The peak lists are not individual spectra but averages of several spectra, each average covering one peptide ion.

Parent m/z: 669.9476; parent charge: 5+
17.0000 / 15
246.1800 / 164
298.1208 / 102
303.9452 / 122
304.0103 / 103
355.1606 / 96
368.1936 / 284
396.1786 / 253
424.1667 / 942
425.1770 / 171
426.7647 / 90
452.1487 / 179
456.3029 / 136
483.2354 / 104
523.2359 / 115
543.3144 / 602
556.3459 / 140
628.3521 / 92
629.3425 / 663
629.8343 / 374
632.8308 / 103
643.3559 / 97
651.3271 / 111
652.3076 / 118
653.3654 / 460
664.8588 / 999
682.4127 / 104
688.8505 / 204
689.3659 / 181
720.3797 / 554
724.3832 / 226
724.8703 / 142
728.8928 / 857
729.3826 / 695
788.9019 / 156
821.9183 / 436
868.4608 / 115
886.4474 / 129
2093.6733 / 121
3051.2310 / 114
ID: TGDKNNQYKITLAQQWQAGDSIWSRPAIR (confidence 90%)
PTMs: none
Elemental formula: C147H229N45O45
Matched intensity: 56%
Source protein: Maltoporin (lamB, P02943)
Taxon: Escherichia coli
Stretches of unproven order: T1-L12, G19-D20, S21-R25, P26-R29
Annotation:
456.3029	y4
543.3144	y9++
629.3425	y11++ +GD
664.8588	y12++ +A
728.8928	y13++ +Q
821.9183	y14++ +W
688.8505	b12++
724.3832	b13++ +A
682.4127	y6-NH3
868.4608	y7-NH3
720.3797	y13-NH3++
629.8343	y11++ 13C
729.3826	y13++ 13C

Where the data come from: Sampled organism(s): Escherichia coli. Which fragmentation method? HCD.